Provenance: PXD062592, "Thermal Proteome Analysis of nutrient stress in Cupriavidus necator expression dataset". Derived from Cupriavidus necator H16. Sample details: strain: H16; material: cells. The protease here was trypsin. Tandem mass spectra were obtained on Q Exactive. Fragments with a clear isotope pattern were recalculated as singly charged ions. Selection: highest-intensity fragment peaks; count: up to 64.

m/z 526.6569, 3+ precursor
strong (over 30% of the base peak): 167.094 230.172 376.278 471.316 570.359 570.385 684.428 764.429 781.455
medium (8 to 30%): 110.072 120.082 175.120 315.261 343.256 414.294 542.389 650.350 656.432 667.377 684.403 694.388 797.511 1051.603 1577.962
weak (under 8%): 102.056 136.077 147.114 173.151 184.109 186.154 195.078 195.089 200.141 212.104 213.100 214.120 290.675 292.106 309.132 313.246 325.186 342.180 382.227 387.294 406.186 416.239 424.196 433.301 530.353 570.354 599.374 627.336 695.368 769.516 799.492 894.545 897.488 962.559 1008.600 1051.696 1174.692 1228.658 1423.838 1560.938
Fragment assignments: y1 +K[+229.1629] = 376.28, y2 +H[+57.0215] = 570.35, y3 +N = 684.40, y4 +P = 781.46, y5 +I = 894.55, b1 +[+229.1629]-I = 343.26, b2 +A = 414.29, b3 +G = 471.32, b4 +V = 570.39, b5 +N = 684.43, b6 +I = 797.51, b8 +PN = 1008.60, y3-NH3 = 667.38, y4-NH3 = 764.43, a1 = 315.26, a4 = 542.39, a5 = 656.43, a6 = 769.52, precursor = 1577.96, internal-PN-CO = 184.11, internal-PN = 212.10, internal-VN = 214.12, internal-NH[+57.0215] = 309.13, internal-NIP = 325.19, internal-AGVN = 342.18, internal-PNH[+57.0215] = 406.19, imm(H) = 110.07, tag ion = 230.17
Sequence: [+229.1629]-IAGVNIPNH[+57.0215]K[+229.1629]
Posterior probability: 0.90
Modifications: a TMT 6/10/11-plex tag on the N-terminus, carbamidomethylation on H9 and a TMT 6/10/11-plex tag on K10; Theoretical neutral mass: 1576.9455 Da; Mass error: +2.1 ppm; Cleavages seen: 9 of 9; Protein: Small ribosomal subunit protein uS13 (rpsM, Q0K642); Location: 4-13; Precursor neutral mass: 1576.949 Da; Stretches of unproven order: none